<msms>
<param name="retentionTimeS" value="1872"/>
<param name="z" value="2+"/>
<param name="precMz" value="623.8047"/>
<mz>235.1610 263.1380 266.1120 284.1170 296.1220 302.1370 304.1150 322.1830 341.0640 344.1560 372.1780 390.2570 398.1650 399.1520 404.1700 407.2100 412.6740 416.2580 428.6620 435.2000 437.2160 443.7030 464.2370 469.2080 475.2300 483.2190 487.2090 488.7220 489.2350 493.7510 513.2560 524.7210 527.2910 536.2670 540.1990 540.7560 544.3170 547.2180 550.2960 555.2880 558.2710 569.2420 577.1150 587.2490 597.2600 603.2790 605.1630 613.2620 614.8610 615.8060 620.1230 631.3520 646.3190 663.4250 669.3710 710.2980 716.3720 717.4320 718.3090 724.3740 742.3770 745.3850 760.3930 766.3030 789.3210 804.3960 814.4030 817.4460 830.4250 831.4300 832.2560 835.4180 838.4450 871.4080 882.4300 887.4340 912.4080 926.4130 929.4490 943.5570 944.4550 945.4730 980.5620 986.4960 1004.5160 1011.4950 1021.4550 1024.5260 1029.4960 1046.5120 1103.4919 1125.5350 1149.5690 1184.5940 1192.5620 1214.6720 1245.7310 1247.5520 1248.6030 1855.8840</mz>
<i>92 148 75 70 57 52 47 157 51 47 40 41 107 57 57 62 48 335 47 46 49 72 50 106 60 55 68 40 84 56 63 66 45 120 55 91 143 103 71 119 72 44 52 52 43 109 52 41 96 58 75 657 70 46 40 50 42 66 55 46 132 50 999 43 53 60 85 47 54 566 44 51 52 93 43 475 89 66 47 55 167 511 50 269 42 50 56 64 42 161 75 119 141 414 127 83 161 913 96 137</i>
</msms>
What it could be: {"[Acetyl]-ASTNAESQLQR": 0.99}
Mods: acetylation on the N-terminus
Formula: C49H83N17O21
Monoisotopic mass: 1245.5949 Da
Error: -0.1 ppm
Bond coverage: 7 of 10
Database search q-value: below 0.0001
Protein: FYVE and coiled-coil domain-containing protein 1 (FYCO1, Q9BQS8)
Measured neutral mass: 1245.595 Da
Interpreted peaks: b3 (302.1370), b4-18 (398.1650), b4-17 (399.1520), y7-18^2+ (407.2100), y3 (416.2580), y8-18^2+ (464.2370), b5-18 (469.2080), b5 (487.2090), y4-17 (527.2910), y4 (544.3170), y10-18^2+ (558.2710), y5 (631.3520), y6-18 (742.3770), y6 (760.3930), y7-17 (814.4030), y7 (831.4300), b9-18 (926.4130), y8 (945.4730), y9-17 (1029.4960), y9 (1046.5120)

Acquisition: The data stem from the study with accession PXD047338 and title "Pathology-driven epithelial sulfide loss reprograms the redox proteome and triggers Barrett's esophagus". Biological source: Homo sapiens. Experimental condition: material: esophageal biopsy. Protease used: trypsin. Recorded on timsTOF Pro 2.